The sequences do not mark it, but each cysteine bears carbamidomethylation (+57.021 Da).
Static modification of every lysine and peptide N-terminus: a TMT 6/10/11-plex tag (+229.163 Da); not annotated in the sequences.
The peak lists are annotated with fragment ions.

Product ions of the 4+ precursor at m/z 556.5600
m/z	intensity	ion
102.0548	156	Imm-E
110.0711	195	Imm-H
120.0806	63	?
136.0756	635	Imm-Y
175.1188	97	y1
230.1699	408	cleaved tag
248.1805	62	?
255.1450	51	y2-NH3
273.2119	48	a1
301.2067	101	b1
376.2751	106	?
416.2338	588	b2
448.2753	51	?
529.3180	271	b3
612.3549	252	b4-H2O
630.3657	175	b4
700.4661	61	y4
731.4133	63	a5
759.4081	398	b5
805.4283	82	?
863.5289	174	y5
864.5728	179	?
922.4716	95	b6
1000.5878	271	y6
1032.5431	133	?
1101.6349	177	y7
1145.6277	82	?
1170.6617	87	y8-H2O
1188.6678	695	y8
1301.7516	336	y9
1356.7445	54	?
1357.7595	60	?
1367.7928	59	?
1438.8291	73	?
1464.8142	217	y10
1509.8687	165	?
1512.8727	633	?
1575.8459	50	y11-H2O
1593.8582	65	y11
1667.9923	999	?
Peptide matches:
1. ADLTEYLSTHYKAPR: 99%
PTMs: only the fixed ones; Formula: C95[13C]8H161N23[15N]2O29; Calculated monoisotopic mass: 2222.2101 Da; Precursor mass error: +0.4 ppm; Explained intensity: 67%; Bonds covered: 12 of 14; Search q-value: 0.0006; From protein: Cytochrome b-c1 complex subunit 1, mitochondrial (UQCRC1, P31930); Taxon: Homo sapiens; Measured neutral mass: 2222.211 Da

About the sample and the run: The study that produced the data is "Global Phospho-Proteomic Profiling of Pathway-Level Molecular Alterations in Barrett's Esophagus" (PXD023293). Sample from Homo sapiens. The sample: material: esophageal biopsy; multiplexed: Barrett's esophagus, paired adjacent normal and non-Barrett's control biopsies. Enzyme used for proteolysis: trypsin. Measurements were performed with Q Exactive HF-X as the instrument. Peaks come from MaxQuant's processed lists, in which most multiply charged fragments are given as 1+.